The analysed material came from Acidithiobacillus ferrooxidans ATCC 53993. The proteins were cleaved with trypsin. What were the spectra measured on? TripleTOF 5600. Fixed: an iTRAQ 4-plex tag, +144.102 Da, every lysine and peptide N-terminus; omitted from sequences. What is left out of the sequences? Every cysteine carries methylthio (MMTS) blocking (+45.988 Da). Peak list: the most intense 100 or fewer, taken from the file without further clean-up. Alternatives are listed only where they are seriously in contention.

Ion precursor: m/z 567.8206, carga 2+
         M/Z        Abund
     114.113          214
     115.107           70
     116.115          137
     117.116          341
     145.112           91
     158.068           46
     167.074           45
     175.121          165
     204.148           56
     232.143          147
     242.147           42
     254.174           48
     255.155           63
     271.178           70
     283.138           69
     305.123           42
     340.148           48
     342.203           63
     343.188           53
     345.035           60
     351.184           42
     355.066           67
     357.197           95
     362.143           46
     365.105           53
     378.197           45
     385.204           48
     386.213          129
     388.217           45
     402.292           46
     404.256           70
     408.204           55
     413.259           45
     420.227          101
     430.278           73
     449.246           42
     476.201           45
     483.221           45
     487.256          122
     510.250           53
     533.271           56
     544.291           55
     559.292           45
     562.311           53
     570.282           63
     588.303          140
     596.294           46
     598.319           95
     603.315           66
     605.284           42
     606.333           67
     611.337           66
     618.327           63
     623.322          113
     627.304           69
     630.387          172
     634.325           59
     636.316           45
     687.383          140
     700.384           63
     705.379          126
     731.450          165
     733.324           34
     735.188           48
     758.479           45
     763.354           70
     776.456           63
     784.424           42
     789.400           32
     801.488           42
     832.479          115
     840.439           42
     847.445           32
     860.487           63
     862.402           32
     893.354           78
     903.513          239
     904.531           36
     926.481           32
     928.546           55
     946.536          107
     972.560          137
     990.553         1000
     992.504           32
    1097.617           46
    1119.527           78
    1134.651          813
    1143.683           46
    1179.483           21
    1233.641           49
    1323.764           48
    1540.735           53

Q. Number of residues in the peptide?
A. The peptide is 10 residues long.

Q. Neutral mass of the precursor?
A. Evaluating 2 × (m/z − 1.00728) gives 1133.627 Da.

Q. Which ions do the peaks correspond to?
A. 114.113 [reporter ion], 115.107 [reporter ion], 116.115 [reporter ion], 117.116 [reporter ion], 175.121 [y1+], 204.148 [a1+], 232.143 [b1+], 271.178 [y2-NH3+], 386.213 [b3-H2O+], 413.259 [y4-NH3+], 430.278 [y4+], 487.256 [b4-H2O+], 588.303 [b5-H2O+], 606.333 [b5+], 630.387 [y6+], 687.383 [b6-H2O+], 705.379 [b6+], 731.450 [y7+], 832.479 [y8+], 903.513 [y9+]

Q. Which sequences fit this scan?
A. SATTTVAAIR
Posterior probability: 0.90

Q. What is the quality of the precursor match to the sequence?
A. That is an error of -22.9 ppm, since the calculated m/z is 567.8336.